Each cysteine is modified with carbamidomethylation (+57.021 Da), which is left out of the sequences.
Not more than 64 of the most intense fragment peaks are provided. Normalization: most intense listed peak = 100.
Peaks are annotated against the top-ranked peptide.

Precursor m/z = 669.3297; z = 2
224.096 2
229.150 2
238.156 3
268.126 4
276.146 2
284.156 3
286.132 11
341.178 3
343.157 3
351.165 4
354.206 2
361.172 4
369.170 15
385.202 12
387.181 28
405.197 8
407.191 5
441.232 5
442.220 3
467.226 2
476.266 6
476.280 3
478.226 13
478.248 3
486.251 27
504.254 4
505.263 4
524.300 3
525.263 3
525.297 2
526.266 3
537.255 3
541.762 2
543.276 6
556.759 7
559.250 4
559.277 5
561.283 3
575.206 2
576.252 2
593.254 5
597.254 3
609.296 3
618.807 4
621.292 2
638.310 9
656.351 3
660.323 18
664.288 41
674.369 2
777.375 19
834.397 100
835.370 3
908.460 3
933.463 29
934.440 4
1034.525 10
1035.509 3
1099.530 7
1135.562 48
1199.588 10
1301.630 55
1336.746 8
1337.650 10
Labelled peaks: {"407.19": "y3", "478.23": "y4", "593.25": "y5", "664.29": "y6", "777.38": "y7", "834.40": "y8", "933.46": "y9", "467.23": "y9(2+)", "1034.53": "y10", "1135.56": "y11", "618.81": "y12(2+)", "405.20": "b4", "504.25": "b5", "561.28": "b6", "674.37": "b7", "559.28": "y11-H2O(2+)", "387.18": "b4-H2O", "486.25": "b5-H2O", "543.28": "b6-H2O", "656.35": "b7-H2O", "476.27": "a5", "660.32": "p-H2O(2+)", "1337.65": "p"}
Putative peptide: TTTTVGLADAMQ[+0.9840]K [very high]
Elemental formula: C55H96N14O22S
Calculated mass: 1336.6544 Da
Precursor error: -7.2 ppm
Share of listed intensity explained: 63%
Stretches of unproven order: M11-K13

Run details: Proteolysis was carried out with trypsin.